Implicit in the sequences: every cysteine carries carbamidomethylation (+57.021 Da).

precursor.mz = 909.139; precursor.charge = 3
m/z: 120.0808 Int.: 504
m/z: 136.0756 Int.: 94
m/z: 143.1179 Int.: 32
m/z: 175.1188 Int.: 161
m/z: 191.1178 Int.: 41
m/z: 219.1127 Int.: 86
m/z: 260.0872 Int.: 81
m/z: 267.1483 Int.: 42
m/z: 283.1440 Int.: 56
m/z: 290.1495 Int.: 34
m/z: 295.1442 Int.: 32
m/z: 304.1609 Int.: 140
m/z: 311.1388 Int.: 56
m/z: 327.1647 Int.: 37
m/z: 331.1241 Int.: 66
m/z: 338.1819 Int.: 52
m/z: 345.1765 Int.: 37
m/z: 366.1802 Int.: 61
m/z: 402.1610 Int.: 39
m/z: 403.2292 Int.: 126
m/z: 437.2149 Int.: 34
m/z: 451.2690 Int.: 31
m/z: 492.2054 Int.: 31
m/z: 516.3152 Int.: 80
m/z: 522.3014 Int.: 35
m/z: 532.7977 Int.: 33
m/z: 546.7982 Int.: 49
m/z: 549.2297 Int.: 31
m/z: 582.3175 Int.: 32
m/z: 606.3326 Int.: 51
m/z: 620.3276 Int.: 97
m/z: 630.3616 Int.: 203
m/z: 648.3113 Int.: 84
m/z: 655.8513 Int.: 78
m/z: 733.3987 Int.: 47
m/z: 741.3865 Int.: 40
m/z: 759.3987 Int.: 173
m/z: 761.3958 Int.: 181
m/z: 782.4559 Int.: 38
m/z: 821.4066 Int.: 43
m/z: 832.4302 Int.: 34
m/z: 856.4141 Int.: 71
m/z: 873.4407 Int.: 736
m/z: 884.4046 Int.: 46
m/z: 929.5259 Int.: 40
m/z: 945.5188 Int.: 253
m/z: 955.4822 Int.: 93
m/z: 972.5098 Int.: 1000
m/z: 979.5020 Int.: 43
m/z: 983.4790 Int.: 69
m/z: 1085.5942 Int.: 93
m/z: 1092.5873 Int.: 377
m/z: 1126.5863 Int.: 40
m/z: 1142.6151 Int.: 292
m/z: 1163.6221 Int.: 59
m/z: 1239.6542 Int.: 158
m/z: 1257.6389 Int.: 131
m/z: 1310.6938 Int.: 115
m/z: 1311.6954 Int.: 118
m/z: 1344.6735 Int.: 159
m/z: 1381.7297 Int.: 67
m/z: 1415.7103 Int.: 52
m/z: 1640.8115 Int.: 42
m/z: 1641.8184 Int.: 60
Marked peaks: y1 175.1188, y2 304.1609, y3 403.2292, y4 516.3152, y5 630.3616, y6 759.3987, y7 873.4407, y8 972.5098, y9 1085.5942, y10 1142.6151, y11 1257.6389, y12 1344.6735, y13 1415.7103, b2 311.1388, b5 648.3113, b6 761.3958, b8 945.5188, b9 1092.5873, b9²⁺ 546.7982, b10 1239.6542, b10²⁺ 620.3276, b11 1310.6938, b11²⁺ 655.8513, b12 1381.7297, b15 1640.8115, y6-H2O 741.3865, y7-NH3 856.4141, y8-NH3 955.4822, a2 283.1440, a6 733.3987, int(AF-CO) 191.1178, int(AF) 219.1127, int(SDG) 260.0872, int(FF-CO) 267.1483, int(FAA) 290.1495, int(FF) 295.1442, int(ASDG) 331.1241, int(ISH) 338.1819, int(AFF) 366.1802, int(AFFA) 437.2149, int(ISHI) 451.2690, imm(F) 120.0808, imm(Y) 136.0756, b11 iso1 1311.6954, b15 iso1 1641.8184
Shortlist: {"YFISHILAFFAASDGIVNENLVER": "99%"}
Theoretical neutral mass: 2724.3912 Da; Share of listed intensity explained: 90%; Bonds covered: 19 of 23; Protein's organism: Homo sapiens; Neutral mass: 2724.395 Da; Order not shown by the fragments: Y1-F2, I3-H5, L7-A8

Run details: Taxonomy: Homo sapiens. Proteins were proteolysed with trypsin. Fragmentation type: HCD.